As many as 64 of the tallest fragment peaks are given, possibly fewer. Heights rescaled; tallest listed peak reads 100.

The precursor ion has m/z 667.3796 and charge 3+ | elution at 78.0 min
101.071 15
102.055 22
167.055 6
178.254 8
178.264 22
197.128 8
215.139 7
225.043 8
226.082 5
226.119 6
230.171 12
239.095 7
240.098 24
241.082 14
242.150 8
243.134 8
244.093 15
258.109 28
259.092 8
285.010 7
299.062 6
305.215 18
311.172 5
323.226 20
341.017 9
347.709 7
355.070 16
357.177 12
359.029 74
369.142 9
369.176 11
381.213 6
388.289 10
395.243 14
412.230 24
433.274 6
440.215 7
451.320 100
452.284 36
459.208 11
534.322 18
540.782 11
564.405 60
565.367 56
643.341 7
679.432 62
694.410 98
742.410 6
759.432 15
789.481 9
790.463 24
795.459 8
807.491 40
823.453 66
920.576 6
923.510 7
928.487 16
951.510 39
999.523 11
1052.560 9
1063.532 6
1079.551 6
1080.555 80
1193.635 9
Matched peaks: 451.320 = y1, 694.410 = b3, 1080.555 = b6, 823.453 = b4, 679.432 = y3, 564.405 = y2, 565.367 = b2, 807.491 = y4, 951.510 = b5, 452.284 = b1, 258.109 = int EQ, 790.463 = y4-NH3, 240.098 = int EQ-H2O, 102.055 = Imm-E, 305.215 = cleaved tag, 101.071 = Imm-Q, 244.093 = int QD, 241.082 = int EE-H2O, 395.243 = y4-H2O^2, 357.177 = int IQD, 789.481 = y4-H2O, 1193.635 = b7, 1052.560 = a6, 795.459 = a4, 259.092 = int EE, 242.150 = int IQ, 243.134 = int LE, 215.139 = int LE-CO, 920.576 = y5, 1063.532 = b6-NH3
Top candidate: (tmtpro)-FLEEQEIQDLK(tmtpro)
Certainty: very strong
Mods: a TMTpro tag on the N-terminus and a TMTpro tag on K11; Chemical formula: C78[13C]14H148N16[15N]4O28; Mass error: +2.3 ppm; Explained intensity: 69%; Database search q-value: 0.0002; Precursor neutral mass: 1999.117 Da; Order not fixed by the main ion series: none

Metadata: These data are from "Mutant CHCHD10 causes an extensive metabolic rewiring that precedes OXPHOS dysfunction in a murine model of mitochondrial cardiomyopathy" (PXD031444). The sample was prepared from Mus musculus. Sample details: material: heart. Protein cleavage by trypsin. Acquisition: HCD on Orbitrap Fusion Lumos.